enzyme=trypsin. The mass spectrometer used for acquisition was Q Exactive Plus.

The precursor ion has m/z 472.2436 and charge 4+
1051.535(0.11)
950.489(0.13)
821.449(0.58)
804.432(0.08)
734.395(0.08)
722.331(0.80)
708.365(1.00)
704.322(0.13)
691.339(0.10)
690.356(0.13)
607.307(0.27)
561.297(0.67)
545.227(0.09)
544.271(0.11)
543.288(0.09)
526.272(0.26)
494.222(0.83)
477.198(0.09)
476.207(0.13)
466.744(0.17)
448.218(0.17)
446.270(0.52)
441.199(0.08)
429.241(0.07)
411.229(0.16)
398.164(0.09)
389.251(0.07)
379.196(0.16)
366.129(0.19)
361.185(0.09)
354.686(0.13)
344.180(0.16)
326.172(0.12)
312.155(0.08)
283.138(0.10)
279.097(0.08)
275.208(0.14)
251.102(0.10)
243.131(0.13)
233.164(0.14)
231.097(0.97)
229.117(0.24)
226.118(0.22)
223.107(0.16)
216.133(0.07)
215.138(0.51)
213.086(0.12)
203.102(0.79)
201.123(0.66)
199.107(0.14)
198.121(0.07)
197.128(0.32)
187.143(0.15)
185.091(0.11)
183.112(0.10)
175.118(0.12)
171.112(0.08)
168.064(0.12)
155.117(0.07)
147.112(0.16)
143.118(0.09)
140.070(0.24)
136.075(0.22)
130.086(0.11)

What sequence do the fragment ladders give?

Neutral mass 1884.945 Da (precursor m/z 472.2436, 4+).

The y series is read from the C-terminus and starts from water plus a proton (19.018):
y1 147.112: +128.094 = K
y2 275.208: +128.096 = K
y3 389.251: +114.043 = N
y4 446.270: +57.019 = G
y5 561.297: +115.027 = D
y6 708.365: +147.068 = F
y7 821.449: +113.084 = L/I
y8 950.489: +129.040 = E
y9 1051.535: +101.046 = T
Step from the final y ion to the whole peptide (MH+): 834.42 = an unresolved gap

The b-ion series, read from the N-terminus, with a start of 1.007 (one proton):
b2 216.133: +215.126 = perhaps K + S (order unknown)
b3 379.196: +163.063 = Y
b4 494.222: +115.026 = D
b5 607.307: +113.085 = L/I
b6 722.331: +115.024 = D

The complement of y 1051.535 lies 113.09 from b 722.331: L/I

That gives {215.126}YDLDLTELFDGNKK; these steps do not settle the rest. I and L are not distinguished.

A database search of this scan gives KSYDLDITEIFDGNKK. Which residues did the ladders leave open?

215.126 Da is KS, whose residues add up to 215.127.
The peptide's calculated mass is 1884.947 Da.

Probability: 0.99
Peak identities: 130.086 (y1-NH3), 136.075 (immonium Y), 147.112 (y1), 187.143 (int(IT-CO)), 197.128 (int(IT-H2O)), 198.121 (b2-H2O), 199.107 (b2-NH3), 201.123 (int(DL-CO)), 203.102 (int(TE-CO)), 213.086 (int(TE-H2O)), 215.138 (int(IT)), 216.133 (b2), 223.107 (int(SY-CO)), 229.117 (int(DL)), 231.097 (int(TE)), 243.131 (int(EI)), 251.102 (int(SY)), 275.208 (y2), 279.097 (int(YD)), 326.172 (int(ITE-H2O)), 344.180 (int(ITE)), 354.686 (y6^2), 361.185 (b3-H2O), 366.129 (int(SYD)), 379.196 (b3), 389.251 (y3), 411.229 (y7^2), 429.241 (y4-NH3), 446.270 (y4), 466.744 (y8-H2O^2), 476.207 (b4-H2O), 477.198 (b4-NH3), 494.222 (b4), 526.272 (y9^2), 543.288 (y5-H2O), 544.271 (y5-NH3), 561.297 (y5), 607.307 (b5), 690.356 (y6-H2O), 691.339 (y6-NH3), 704.322 (b6-H2O), 708.365 (y6), 722.331 (b6), 821.449 (y7), 950.489 (y8), 1051.535 (y9)